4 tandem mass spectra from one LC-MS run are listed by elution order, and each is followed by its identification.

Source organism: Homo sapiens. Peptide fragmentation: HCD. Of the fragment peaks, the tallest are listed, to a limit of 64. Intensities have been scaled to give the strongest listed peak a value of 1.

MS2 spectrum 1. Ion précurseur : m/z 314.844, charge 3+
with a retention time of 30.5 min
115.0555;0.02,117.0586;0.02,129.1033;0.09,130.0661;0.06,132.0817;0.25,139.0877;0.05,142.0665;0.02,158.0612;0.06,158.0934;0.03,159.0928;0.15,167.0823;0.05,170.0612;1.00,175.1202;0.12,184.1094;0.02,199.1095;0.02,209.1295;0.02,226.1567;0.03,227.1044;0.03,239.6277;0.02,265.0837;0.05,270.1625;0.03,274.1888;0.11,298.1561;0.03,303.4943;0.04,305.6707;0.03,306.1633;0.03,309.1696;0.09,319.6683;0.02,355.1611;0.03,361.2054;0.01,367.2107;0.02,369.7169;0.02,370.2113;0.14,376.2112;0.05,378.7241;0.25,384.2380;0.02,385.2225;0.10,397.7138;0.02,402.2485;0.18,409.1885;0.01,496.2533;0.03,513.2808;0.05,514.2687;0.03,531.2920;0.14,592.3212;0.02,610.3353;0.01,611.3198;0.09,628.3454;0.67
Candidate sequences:
1. WKPEQVR 99%
Neutral mass: 941.510 Da
Assignments: {"628.3454": "y5", "378.7241": "y6 2+", "402.2485": "y3", "159.0928": "immonium W", "531.2920": "y4", "370.2113": "y6-NH3 2+", "175.1202": "y1", "274.1888": "y2", "385.2225": "y3-NH3", "309.1696": "precursor-NH3 3+", "611.3198": "y5-NH3", "513.2808": "y4-H2O", "226.1567": "internal KP", "514.2687": "y4-NH3", "298.1561": "b2-NH3", "306.1633": "y5-NH3 2+", "227.1044": "internal PE", "355.1611": "internal PEQ", "305.6707": "y5-H2O 2+", "158.0934": "b2 2+", "199.1095": "internal PE-CO", "369.7169": "y6-H2O 2+", "384.2380": "a3", "610.3353": "y5-H2O"}

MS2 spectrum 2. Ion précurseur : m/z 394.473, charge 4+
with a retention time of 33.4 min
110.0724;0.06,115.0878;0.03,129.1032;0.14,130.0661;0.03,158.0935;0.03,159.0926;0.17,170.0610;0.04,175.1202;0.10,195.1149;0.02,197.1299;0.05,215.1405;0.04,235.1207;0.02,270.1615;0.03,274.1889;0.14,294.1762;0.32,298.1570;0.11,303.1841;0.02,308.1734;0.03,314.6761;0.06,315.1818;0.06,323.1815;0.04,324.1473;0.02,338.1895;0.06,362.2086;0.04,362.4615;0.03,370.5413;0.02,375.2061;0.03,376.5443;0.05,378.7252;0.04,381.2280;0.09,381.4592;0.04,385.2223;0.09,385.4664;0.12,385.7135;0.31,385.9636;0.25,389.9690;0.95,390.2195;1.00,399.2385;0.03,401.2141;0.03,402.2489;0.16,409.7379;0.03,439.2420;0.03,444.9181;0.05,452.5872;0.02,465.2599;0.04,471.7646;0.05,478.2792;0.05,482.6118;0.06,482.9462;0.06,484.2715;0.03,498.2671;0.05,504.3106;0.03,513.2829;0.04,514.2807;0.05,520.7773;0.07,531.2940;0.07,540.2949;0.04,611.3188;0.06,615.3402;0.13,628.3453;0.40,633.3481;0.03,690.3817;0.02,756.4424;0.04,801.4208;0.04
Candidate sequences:
1. ELRPHWKPEQVR 99%
Neutral mass: 1573.863 Da
Assignments: {"390.2195": "precursor-NH3 4+", "389.9690": "precursor-H2O 4+", "628.3453": "y5", "159.0926": "immonium W", "402.2489": "y3", "274.1889": "y2", "615.3402": "b5-H2O", "175.1202": "y1", "385.2223": "y3-NH3", "381.2280": "b3-H2O", "531.2940": "y4", "110.0724": "immonium H", "611.3188": "y5-NH3", "482.9462": "y11 3+ 13C", "482.6118": "y11 3+", "314.6761": "y5 2+", "315.1818": "internal WK", "478.2792": "b4-H2O", "471.7646": "y7 2+", "444.9181": "y10 3+", "514.2807": "b8-NH3 2+", "801.4208": "b6-H2O", "362.2086": "y11 4+", "465.2599": "b7-H2O 2+", "215.1405": "a2", "540.2949": "y8 2+", "513.2829": "y4-H2O", "756.4424": "y6", "378.7252": "y6 2+", "401.2141": "b6-H2O 2+", "504.3106": "internal LRPH", "308.1734": "b5-H2O 2+", "399.2385": "b3", "362.4615": "y11 4+ 13C", "633.3481": "b5", "158.0935": "y1-NH3", "235.1207": "internal PH", "324.1473": "internal HW"}

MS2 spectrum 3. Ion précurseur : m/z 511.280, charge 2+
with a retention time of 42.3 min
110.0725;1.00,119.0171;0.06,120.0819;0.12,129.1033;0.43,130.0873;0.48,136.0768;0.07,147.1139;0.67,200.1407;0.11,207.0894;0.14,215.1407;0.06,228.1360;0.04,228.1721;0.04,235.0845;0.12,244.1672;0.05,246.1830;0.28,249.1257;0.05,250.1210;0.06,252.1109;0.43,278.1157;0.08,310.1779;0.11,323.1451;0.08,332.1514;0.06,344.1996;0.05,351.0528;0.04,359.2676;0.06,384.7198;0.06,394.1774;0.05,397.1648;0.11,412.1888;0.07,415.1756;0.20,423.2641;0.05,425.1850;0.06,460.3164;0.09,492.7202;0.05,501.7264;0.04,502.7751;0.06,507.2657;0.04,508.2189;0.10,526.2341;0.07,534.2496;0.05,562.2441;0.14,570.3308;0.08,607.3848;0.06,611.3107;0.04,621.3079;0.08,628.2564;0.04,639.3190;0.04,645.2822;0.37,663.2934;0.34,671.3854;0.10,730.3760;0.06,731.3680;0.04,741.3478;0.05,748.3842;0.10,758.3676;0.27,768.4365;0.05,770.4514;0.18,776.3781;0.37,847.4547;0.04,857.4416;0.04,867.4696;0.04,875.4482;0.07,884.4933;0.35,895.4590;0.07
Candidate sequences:
1. HNYFTLVK 99%
Neutral mass: 1020.545 Da
Assignments: {"110.0725": "immonium H", "147.1139": "y1", "130.0873": "y1-NH3", "129.1033": "y1-H2O", "252.1109": "b2", "645.2822": "b5-H2O", "776.3781": "b6", "884.4933": "y7", "663.2934": "b5", "246.1830": "y2", "758.3676": "b6-H2O", "415.1756": "b3", "770.4514": "y6", "562.2441": "b4", "120.0819": "immonium F", "235.0845": "b2-NH3", "397.1648": "b3-H2O", "748.3842": "a6", "460.3164": "y4", "323.1451": "b5-H2O 2+", "278.1157": "internal NY", "412.1888": "internal YFT", "526.2341": "internal NYFT", "875.4482": "b7", "136.0768": "immonium Y", "607.3848": "y5", "359.2676": "y3", "215.1407": "internal TL", "425.1850": "internal NYF", "250.1210": "internal NY-CO", "332.1514": "b5 2+", "394.1774": "internal YFT-H2O", "534.2496": "a4", "249.1257": "internal FT", "847.4547": "a7", "867.4696": "y7-NH3", "857.4416": "b7-H2O", "228.1721": "y2-H2O"}

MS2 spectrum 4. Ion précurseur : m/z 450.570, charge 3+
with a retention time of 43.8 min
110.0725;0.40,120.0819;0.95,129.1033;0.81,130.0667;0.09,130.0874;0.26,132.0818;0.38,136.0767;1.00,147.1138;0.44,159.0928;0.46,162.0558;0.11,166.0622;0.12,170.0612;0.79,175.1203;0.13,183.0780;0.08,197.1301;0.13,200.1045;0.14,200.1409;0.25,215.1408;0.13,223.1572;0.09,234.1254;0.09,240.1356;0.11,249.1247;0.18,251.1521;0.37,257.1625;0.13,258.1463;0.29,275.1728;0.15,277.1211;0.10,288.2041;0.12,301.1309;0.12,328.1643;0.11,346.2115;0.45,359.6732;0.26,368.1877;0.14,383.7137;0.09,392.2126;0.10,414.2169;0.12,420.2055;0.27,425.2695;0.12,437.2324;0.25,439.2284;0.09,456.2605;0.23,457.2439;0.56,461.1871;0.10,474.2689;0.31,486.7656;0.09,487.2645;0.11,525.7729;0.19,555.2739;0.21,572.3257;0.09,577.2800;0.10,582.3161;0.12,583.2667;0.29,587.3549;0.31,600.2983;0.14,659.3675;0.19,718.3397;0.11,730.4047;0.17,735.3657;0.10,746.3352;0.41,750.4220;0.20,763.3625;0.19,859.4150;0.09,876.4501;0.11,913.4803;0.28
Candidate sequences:
1. WLHYYLQAQK 90%
Neutral mass: 1348.688 Da
Assignments: {"136.0767": "immonium Y", "129.1033": "y1-H2O", "457.2439": "y7 2+", "159.0928": "immonium W", "346.2115": "y3", "147.1138": "y1", "110.0725": "immonium H", "251.1521": "internal LH", "474.2689": "y4", "587.3549": "y5", "258.1463": "y2-NH3", "913.4803": "y7", "130.0874": "y1-NH3", "437.2324": "b3", "456.2605": "y4-H2O", "750.4220": "y6", "525.7729": "y8 2+", "763.3625": "b5", "275.1728": "y2", "600.2983": "b4", "200.1045": "internal QA", "257.1625": "y2-H2O", "414.2169": "internal LHY", "582.3161": "y9 2+", "301.1309": "internal HY", "876.4501": "b6", "328.1643": "internal QAQ", "577.2800": "internal LHYY", "735.3657": "a5", "223.1572": "internal LH-CO"}